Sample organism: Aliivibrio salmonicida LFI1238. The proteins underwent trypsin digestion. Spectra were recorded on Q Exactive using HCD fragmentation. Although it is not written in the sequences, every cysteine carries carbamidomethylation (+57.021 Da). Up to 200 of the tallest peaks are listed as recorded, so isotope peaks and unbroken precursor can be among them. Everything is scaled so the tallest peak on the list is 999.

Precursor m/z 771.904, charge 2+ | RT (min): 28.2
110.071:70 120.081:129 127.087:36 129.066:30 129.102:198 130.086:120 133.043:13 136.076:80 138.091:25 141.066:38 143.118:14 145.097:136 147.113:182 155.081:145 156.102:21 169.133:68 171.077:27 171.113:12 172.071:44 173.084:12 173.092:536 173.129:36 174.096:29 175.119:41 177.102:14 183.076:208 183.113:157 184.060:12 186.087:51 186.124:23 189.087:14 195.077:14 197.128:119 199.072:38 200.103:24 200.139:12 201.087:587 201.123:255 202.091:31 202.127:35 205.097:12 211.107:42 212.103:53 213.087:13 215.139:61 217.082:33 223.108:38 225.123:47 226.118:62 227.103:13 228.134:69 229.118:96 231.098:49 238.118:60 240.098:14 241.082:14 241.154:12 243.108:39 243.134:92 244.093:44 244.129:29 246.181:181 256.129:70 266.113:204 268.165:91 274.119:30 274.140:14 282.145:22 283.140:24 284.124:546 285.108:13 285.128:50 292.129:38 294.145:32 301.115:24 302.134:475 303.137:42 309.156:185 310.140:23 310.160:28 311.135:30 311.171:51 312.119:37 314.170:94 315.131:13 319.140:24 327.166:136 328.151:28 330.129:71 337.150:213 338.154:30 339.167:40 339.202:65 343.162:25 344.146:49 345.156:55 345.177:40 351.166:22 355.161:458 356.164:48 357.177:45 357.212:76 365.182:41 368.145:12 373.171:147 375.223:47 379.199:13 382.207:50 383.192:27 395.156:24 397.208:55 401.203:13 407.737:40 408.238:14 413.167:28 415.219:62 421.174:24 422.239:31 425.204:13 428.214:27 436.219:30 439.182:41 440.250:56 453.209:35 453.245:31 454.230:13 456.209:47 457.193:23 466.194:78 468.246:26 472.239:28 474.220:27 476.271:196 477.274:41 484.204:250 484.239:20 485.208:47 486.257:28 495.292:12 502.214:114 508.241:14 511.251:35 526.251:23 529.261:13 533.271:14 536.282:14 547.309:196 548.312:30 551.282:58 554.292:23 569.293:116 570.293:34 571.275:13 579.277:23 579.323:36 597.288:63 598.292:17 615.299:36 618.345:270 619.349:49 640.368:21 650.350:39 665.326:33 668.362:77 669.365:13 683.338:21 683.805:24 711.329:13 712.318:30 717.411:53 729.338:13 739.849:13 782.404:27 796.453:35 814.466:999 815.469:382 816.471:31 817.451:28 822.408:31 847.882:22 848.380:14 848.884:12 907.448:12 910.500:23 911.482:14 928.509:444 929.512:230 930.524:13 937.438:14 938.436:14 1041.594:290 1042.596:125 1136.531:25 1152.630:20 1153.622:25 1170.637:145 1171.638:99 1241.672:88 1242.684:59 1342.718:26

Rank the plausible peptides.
{"EATAELNPVAATEVK": "high, 99%"}

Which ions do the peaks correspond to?
147.113 y1; 246.181 y2; 375.223 y3; 476.271 y4; 547.309 y5; 618.345 y6; 717.411 y7; 814.466 y8; 407.737 y8^2; 928.509 y9; 1041.594 y10; 1170.637 y11; 1241.672 y12; 1342.718 y13; 201.087 b2; 302.134 b3; 373.171 b4; 502.214 b5; 615.299 b6; 729.338 b7; 129.102 y1-18; 130.086 y1-17; 357.212 y3-18; 796.453 y8-18; 910.500 y9-18; 911.482 y9-17; 1152.630 y11-18; 183.076 b2-18; 284.124 b3-18; 355.161 b4-18; 484.204 b5-18; 597.288 b6-18; 711.329 b7-18; 712.318 b7-17; 907.448 b9-18; 173.092 a2; 274.140 a3; 345.177 a4; 474.220 a5; 143.118 int(VA-28); 169.133 int(PV-28); 171.113 int(VA); 197.128 int(PV); 200.139 int(LN-28); 212.103 int(NP); 213.087 int(TE-18); 215.139 int(EL-28); 225.123 int(EL-18); 226.118 int(ATA-18); 228.134 int(LN); 231.098 int(TE); 243.134 int(EL); 244.129 int(ATA); 268.165 int(PVA); 311.171 int(NPV); 314.170 int(AEL); 339.167 int(ELN-18); 339.202 int(PVAA); 357.177 int(ELN); 382.207 int(NPVA); 401.203 int(ATEV); 415.219 int(TAEL); 428.214 int(AELN); 440.250 int(PVAAT); 454.230 int(ELNP); 569.293 int(PVAATE); 174.096 a2 isotope; 202.091 b2 isotope; 285.128 b3-18 isotope; 303.137 b3 isotope; 356.164 b4-18 isotope; 408.238 y8^2 isotope; 477.274 y4 isotope; 485.208 b5-18 isotope; 548.312 y5 isotope; 570.293 int(PVAATE) isotope; 598.292 b6-18 isotope; 619.349 y6 isotope; 815.469 y8 isotope; 816.471 y8 2nd isotope; 929.512 y9 isotope; 1042.596 y10 isotope; 1171.638 y11 isotope; 1242.684 y12 isotope
Probable second peptide in the scan: EVANGFSELNDAQDQDERFK [z=3] - 229.118 b2; 579.323 y4; 822.408 y6; 937.438 y7; 1136.531 y9